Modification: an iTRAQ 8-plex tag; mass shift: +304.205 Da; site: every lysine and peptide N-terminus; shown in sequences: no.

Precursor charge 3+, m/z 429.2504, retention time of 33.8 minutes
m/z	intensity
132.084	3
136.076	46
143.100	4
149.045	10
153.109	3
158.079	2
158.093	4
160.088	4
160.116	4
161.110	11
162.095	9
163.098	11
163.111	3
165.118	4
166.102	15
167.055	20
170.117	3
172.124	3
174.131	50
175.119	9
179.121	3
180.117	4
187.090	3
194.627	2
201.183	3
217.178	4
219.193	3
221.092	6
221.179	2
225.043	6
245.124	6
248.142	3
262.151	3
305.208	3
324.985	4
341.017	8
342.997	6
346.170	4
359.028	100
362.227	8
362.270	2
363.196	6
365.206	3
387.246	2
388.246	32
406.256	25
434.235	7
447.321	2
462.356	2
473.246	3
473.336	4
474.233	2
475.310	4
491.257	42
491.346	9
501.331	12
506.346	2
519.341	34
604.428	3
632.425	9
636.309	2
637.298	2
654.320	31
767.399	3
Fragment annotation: y1 +R at 175.119; y2 +S at 262.151; y3 +T at 363.196; y4 +A at 434.235; y5 +G at 491.257; y6 +Y at 654.320; y7 +I at 767.399; b1 +T at 406.256; b2 +L at 519.341; b3 +I at 632.425; y1-NH3 at 158.093; y2-NH3 at 245.124; y3-NH3 at 346.170; y5-H2O at 473.246; y5-NH3 at 474.233; y6-H2O at 636.309; y6-NH3 at 637.298; b2-H2O at 501.331; a2 at 491.346; a3 at 604.428; internal YG at 221.092; imm(Y) at 136.076
Leading candidate: TLIYGATSR
Posterior probability: 0.99
Modified residues: only the fixed ones
Elemental formula: C50[13C]7H96N15[15N]O17
Bonds covered: 8 of 8
Order not shown by the fragments: none

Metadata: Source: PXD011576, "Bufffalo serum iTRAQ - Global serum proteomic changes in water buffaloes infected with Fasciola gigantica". Organism(s): Bos taurus. The study examines how infection with the liver fluke Fasciola gigantica changes the serum proteome of water buffaloes, in search of diagnostic biomarkers. Infected and mock-infected buffaloes were sampled at 3, 42 and 70 days post-infection, and pooled serum samples were compared by iTRAQ 8-plex labelling. Selected proteins were then validated by PRM. Recorded for this sample: material: serum; extract: abundant protein depletion (ProteoMiner), tryptic peptides. Protease used: trypsin. Acquired on LTQ Orbitrap with HCD.